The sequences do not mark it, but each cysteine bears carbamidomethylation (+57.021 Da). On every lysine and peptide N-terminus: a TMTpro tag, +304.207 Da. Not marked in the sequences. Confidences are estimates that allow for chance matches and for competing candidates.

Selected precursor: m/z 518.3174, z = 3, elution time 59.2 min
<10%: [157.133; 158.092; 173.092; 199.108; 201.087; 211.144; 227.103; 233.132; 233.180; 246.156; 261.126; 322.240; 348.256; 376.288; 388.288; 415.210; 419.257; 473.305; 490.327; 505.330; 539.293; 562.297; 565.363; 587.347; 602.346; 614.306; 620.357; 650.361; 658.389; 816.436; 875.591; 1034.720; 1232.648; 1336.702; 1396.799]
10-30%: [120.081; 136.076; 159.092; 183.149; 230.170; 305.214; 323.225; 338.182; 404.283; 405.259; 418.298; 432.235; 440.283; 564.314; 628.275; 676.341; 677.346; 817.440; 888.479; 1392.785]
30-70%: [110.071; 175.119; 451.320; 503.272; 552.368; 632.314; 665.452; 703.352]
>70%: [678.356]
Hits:
1) VCNPIITK (confidence 99%)
Mods: only the fixed ones; Calculated mass: 1551.9304 Da; Error: -0.0 ppm; Share of listed intensity explained: 33%; Residues the ladder does not order: P4-I5
What each peak is: b3 at 678.356; y2 at 552.368; y3 at 665.452; y1 at 451.320; b1 at 404.283; intact tag at 305.214; b2 at 564.314; y5 at 875.591; a3 at 650.361; a1 at 376.288

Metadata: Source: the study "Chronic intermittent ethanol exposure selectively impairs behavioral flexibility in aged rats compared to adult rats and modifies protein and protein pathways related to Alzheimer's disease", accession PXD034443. Organism(s): Rattus norvegicus. Experimental condition: material: hippocampus; time: aged (70 weeks old at start); tmt mix: ethanol gavage and water gavage rats; fraction: 15. Protein digestion was performed with trypsin. Data were collected on Q Exactive HF.